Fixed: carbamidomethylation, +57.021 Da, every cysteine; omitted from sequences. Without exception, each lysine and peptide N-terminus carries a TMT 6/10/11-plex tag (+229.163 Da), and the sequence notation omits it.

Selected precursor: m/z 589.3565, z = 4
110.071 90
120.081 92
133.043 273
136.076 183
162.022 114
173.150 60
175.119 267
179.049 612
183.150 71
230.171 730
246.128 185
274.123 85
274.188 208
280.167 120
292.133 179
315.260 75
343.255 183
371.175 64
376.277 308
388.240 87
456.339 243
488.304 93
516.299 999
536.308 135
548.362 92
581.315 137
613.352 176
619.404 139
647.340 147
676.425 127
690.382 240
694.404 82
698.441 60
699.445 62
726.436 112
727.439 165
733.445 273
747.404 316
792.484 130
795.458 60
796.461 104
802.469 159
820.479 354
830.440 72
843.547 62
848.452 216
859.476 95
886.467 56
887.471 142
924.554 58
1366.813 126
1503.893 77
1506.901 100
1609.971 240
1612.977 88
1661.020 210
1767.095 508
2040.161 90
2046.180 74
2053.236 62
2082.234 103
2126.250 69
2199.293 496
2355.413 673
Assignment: YSTIPKFGIEKEVR (0.90)
PTMs: only the fixed ones
Formula: C101[13C]12H183N22[15N]3O28
Matched intensity: 20%
Backbone bonds with an ion: 5 of 13
Taxon: Homo sapiens
Fragment annotation: {"imm. F": 120.081, "imm. Y": 136.076, "y1": 175.119, "cleaved tag": 230.171, "y2": 274.188, "b3": 581.315, "b4": 694.404, "b13+++": 727.439, "b9++": 733.445, "y10": 1661.020}

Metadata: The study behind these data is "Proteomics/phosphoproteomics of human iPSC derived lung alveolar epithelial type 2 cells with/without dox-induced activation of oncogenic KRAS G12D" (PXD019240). Sampled organism(s): Homo sapiens. Conditions of this sample: strain: iPSC line with NKX2-1 GFP and SFTPC tdTomato reporters; material: iPSC-derived alveolar epithelial type 2 cells; genotype: doxycycline-inducible KRAS G12D in AAVS1; extract: whole proteome; tmt mix: doxycycline vs vehicle. Cleaved with trypsin. The mass spectrometer was Q Exactive HF-X. Charge deconvolution was applied to those fragments whose charge was readable.